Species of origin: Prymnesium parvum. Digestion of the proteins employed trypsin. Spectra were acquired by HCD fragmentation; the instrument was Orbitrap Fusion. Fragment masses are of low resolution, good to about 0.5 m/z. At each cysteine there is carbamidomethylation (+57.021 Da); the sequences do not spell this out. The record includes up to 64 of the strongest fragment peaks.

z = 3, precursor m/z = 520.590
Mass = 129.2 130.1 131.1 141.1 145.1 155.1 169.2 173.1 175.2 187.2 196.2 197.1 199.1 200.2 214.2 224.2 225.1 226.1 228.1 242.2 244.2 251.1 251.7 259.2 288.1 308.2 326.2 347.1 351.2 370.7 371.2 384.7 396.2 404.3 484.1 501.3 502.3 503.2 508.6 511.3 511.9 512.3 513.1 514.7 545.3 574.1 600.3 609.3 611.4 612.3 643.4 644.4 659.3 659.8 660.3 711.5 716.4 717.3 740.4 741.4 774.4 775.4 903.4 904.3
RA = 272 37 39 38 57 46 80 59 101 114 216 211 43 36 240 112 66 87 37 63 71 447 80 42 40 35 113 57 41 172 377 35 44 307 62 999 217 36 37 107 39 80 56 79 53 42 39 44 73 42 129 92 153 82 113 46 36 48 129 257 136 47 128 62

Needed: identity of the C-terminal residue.
R, arginine.

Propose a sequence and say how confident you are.
- QLTADKEDGTPGATR	0.99

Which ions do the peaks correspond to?
175.2 is y_1 | 214.2 is a_2 | 224.2 is b_2-H2O | 242.2 is b_2 | 251.1 is y_5++ | 259.2 is y_2-NH3 | 326.2 is b_3-NH3 | 404.3 is y_4 | 501.3 is y_5 | 502.3 is y_5 isotope | 511.3 is b_5-H2O | 609.3 is y_12++ | 659.3 is y_7 | 659.8 is y_13++ | 716.4 is y_14++ | 774.4 is y_8 | 775.4 is y_8 isotope | 903.4 is y_9 | 904.3 is y_9 isotope

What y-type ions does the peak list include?
y1, y4, y5, y7, y8, y9, y12, y13 and y14.

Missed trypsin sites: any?
1: after K6.